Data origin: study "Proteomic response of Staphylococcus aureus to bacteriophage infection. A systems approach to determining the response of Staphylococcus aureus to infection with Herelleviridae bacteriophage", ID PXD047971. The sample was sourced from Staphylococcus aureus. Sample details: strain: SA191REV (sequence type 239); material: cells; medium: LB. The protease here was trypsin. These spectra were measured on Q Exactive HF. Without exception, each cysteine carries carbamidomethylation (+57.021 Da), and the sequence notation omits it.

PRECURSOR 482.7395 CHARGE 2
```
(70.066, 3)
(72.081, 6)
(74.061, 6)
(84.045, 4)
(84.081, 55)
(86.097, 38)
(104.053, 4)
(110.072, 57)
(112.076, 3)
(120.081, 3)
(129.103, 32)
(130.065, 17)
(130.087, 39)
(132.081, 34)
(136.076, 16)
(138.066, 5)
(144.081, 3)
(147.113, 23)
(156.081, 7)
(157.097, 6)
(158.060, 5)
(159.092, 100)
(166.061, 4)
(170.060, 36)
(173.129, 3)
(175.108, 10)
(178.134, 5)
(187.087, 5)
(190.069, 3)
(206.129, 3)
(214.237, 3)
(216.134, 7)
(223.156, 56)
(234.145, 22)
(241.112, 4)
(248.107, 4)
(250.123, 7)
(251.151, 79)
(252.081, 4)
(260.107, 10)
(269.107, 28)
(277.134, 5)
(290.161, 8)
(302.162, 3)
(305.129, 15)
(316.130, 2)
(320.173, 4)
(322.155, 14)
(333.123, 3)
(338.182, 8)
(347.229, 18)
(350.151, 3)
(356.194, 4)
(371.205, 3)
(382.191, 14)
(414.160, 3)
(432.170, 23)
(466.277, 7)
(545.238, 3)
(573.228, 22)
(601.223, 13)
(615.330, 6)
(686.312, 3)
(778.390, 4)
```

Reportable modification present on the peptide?
No, there is none to report.

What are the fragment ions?
147.11 y1; 234.15 y2; 347.23 y3; 615.33 y5; 778.39 y6; 350.15 b2; 129.10 y1-H2O; 130.09 y1-NH3; 216.13 y2-H2O; 466.28 y4-H2O; 322.16 a2; 320.17 HLS-H2O internal; 338.18 HLS internal; 382.19 MHL internal; 432.17 YMH internal; 84.08 imm. K-NH3; 86.10 imm. L/I; 104.05 imm. M; 110.07 imm. H; 136.08 imm. Y; 159.09 imm. W

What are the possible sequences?
- WYMHLSK, high, 98%

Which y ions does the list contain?
y1, y2, y3, y5 and y6.

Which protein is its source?
lysostaphin (G0Z46_10820, A0A6G4QH38), residues 1752 to 1758; it is shared, with other genes numbering 22.

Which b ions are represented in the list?
b2.